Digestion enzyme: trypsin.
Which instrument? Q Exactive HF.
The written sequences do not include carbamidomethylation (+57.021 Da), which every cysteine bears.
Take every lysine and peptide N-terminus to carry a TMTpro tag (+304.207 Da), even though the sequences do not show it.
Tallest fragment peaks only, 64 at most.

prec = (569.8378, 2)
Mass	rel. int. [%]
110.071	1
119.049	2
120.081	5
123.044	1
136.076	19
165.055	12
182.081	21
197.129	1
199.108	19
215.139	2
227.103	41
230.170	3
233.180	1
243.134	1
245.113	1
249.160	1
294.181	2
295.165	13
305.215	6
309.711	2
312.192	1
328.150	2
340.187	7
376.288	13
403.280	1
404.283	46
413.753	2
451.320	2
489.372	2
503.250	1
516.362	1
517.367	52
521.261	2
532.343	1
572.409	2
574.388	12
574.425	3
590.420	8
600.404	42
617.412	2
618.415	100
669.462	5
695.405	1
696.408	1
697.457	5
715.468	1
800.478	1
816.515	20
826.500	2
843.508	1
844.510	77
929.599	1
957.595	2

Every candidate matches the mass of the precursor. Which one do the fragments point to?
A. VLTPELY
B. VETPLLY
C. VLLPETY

Option A: VLTPELY. Compare the matched b and y ions: 9 for A, 5 for B and 4 for C.

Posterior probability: 99%
Assigned peaks: y1 182.081 | y2 295.165 | y4 521.261 | b1 404.283 | b2 517.367 | b3 618.415 | b4 715.468 | b5 844.510 | b6 957.595 | y4-H2O 503.250 | b3-H2O 600.404 | b4-H2O 697.457 | b5-H2O 826.500 | a1 376.288 | a2 489.372 | a3 590.420 | a5 816.515 | a6 929.599 | int(LT-H2O) 197.129 | int(TP) 199.108 | int(LT) 215.139 | int(PE) 227.103 | int(EL) 243.134 | int(LTP-H2O) 294.181 | int(LTP) 312.192 | int(TPE) 328.150 | int(PEL) 340.187 | immonium Y 136.076 | cleaved tag 305.215